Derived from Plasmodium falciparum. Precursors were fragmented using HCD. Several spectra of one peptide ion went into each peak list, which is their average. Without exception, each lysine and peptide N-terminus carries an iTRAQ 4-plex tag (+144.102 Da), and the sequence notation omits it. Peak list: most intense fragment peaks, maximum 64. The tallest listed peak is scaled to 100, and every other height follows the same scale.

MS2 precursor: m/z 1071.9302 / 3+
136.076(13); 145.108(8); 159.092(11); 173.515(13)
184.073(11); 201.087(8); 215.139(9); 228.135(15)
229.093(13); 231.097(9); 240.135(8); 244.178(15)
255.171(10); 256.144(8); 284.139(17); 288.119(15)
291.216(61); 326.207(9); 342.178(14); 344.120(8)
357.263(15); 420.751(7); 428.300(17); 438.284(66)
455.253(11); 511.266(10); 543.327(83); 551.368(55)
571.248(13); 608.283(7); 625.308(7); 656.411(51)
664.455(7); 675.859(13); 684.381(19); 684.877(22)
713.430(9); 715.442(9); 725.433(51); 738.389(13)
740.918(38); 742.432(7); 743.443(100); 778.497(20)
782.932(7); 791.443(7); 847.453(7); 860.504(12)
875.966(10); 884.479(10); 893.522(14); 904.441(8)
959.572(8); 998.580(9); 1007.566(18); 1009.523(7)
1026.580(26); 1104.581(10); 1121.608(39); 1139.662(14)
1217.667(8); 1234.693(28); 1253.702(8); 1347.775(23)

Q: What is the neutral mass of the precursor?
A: The neutral mass is 3212.769 Da, from (m/z − 1.00728) × 3.

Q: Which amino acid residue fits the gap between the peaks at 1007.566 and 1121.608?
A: The two peaks differ by 114.042; this matches asparagine (N), residue mass 114.043.

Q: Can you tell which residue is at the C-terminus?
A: Lysine, i.e. K.

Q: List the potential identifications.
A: {"VIADLSPWLNNLTEGVIINNDNILFK": "99%"}

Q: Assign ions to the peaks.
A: 743.443: b6 | 543.327: b4 | 438.284: y2 | 291.216: y1 | 551.368: y3 | 656.411: b5 | 725.433: b6-18 | 1121.608: y8 | 1234.693: y9 | 1026.580: b8 | 1347.775: y10 | 778.497: y5 | 1007.566: y7 | 428.300: b3 | 284.139: int. PW | 244.178: b1 | 288.119: int. TEG | 357.263: b2 | 228.135: int. LN | 893.522: y6 | 342.178: int. LNN | 1139.662: b9 | 229.093: int. NN | 738.389: int. PWLNNL | 159.092: immonium W | 511.266: int. PWLN | 1104.581: y8-17 | 715.442: a6 | 215.139: int. LT | 998.580: a8 | 231.097: int. TE | 145.108: whole tag | 344.120: int. NND | 1253.702: b10 | 256.144: int. PW-28 | 1217.667: y9-17 | 625.308: int. PWLNN | 664.455: y4

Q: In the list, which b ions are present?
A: b1, b2, b3, b4, b5, b6, b8, b9 and b10.